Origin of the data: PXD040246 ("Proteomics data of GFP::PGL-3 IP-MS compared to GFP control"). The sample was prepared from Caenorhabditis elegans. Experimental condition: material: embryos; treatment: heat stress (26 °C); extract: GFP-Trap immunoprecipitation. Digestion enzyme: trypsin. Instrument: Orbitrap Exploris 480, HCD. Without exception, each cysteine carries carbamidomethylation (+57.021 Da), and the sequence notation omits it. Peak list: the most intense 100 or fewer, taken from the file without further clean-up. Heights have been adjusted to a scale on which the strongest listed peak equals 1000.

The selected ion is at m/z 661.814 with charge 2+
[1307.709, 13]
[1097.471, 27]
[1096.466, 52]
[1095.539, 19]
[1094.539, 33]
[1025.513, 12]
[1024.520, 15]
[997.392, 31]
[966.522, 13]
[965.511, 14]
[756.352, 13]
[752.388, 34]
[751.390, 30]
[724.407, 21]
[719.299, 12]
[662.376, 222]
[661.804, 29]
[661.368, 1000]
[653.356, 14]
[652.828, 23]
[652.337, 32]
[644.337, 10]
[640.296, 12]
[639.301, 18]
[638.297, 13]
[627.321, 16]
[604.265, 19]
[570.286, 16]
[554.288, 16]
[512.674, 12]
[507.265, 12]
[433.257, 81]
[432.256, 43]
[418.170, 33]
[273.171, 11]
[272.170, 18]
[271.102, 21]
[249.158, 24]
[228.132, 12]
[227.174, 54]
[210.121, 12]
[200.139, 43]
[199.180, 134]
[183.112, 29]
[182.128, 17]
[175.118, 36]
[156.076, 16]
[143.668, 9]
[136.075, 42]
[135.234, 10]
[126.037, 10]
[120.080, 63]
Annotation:
y1 156.08
y2 271.10
y3 418.17
y5 604.27
y6 719.30
y8 997.39
y9 1096.47
b2 227.17
a2 199.18
immonium F 120.08
immonium Y 136.08
y9 isotope 1097.47
Hits:
1. LIVDYDSVFDH (confidence 0.99)
Formula: C61H87N13O20 | Bonds covered: 7 of 10 | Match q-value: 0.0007 | Protein: Rho GTPase-activating protein 68F (rga-1, Q23130) | Species: Caenorhabditis elegans | Neutral mass: 1321.613 Da